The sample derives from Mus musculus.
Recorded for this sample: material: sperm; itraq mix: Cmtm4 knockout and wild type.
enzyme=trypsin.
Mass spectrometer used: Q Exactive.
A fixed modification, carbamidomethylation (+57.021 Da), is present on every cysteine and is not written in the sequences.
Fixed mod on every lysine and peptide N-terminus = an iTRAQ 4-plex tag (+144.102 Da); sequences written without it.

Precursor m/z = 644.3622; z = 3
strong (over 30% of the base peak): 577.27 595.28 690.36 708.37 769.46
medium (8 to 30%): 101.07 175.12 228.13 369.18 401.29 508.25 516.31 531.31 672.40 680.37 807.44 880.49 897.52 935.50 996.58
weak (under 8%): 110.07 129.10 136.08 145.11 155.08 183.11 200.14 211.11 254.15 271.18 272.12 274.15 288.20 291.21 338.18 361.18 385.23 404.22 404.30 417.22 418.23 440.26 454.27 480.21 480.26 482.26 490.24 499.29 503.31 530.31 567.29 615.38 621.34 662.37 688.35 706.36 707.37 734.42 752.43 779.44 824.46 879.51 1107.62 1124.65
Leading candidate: ESFSLVQVQPGVDIIR, 99%
Modifications: only the fixed ones; Elemental formula: C84[13C]3H143N22[15N]O26; Error: +0.1 ppm; Matched intensity: 87%; Source protein: Large proline-rich protein BAG6 (Bag6, Q9Z1R2); Residues: 843-858; Protein's organism: Mus musculus; Precursor neutral mass: 1930.065 Da; Order not shown by the fragments: none
Interpreted peaks: 769.46 = y7 | 708.37 = b5 | 690.36 = b5-18 | 595.28 = b4 | 577.27 = b4-18 | 807.44 = b6 | 401.29 = y3 | 508.25 = b3 | 935.50 = b7 | 672.40 = y6 | 175.12 = y1 | 996.58 = y9 | 369.18 = PGVD internal | 880.49 = y8-17 | 897.52 = y8 | 228.13 = VQ internal | 680.37 = a5 | 101.07 = Imm-Q | 516.31 = y4 | 385.23 = y7^2 | 440.26 = y8-18^2 | 482.26 = PGVDI internal | 879.51 = y8-18 | 480.26 = a3 | 274.15 = b1 | 752.43 = y7-17 | 155.08 = PG internal | 271.18 = y2-17 | 200.14 = VQ-28 internal | 1124.65 = y10 | 288.20 = y2 | 361.18 = b2 | 615.38 = y5 | 567.29 = a4 | 145.11 = cleaved tag | 490.24 = b3-18 | 254.15 = PGV internal | 272.12 = GVD internal | 499.29 = y4-17 | 779.44 = a6 | 1107.62 = y10-17